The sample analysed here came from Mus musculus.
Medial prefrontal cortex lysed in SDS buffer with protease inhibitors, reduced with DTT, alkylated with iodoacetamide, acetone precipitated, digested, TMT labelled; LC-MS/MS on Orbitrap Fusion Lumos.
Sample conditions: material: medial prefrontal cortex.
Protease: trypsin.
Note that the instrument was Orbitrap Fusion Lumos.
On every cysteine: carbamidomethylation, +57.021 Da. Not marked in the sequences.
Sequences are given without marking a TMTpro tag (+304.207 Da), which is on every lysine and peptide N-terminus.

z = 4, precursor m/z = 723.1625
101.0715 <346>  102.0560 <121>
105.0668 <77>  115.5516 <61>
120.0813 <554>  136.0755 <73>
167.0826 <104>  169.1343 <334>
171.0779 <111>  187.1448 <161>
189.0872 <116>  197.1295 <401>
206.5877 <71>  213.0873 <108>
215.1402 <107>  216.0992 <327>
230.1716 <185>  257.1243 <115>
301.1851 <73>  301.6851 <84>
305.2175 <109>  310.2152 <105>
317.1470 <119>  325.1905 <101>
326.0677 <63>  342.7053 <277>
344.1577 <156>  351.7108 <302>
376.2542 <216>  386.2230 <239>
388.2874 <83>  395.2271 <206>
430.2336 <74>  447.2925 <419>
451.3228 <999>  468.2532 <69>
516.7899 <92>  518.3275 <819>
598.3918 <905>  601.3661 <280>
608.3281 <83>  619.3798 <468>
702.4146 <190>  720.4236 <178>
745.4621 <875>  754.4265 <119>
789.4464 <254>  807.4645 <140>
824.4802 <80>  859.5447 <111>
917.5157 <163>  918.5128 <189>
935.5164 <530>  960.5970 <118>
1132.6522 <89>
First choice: AAATTSQPVLTSQQIETIFFK, probability 0.99
Chemical formula: C119[13C]14H215N27[15N]4O39 | Explained intensity: 78% | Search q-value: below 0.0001 | Protein match: Breakpoint cluster region protein (Bcr, Q6PAJ1) | Position in protein: 528-548 | Species: Mus musculus | Observed mass: 2888.621 Da
Assignments: imm(Q) 101.0715 | imm(E) 102.0560 | imm(F) 120.0813 | internal PV-CO 169.1343 | internal TS-H2O 171.0779 | internal LT-CO 187.1448 | internal TS 189.0872 | internal PV 197.1295 | internal LT 215.1402 | internal SQ 216.0992 | internal QQ 257.1243 | whole tag 305.2175 | internal PVL 310.2152 | internal TSQ 317.1470 | internal QPV 325.1905 | internal SQQ 344.1577 | b1 376.2542 | internal LTSQ 430.2336 | b2 447.2925 | y1 451.3228 | b3 518.3275 | y2 598.3918 | y7^2+ 601.3661 | b4 619.3798 | b5-H2O 702.4146 | b5 720.4236 | y3 745.4621 | b6-H2O 789.4464 | b6 807.4645 | b7-H2O 917.5157 | b7-H2O 13C 918.5128 | b7 935.5164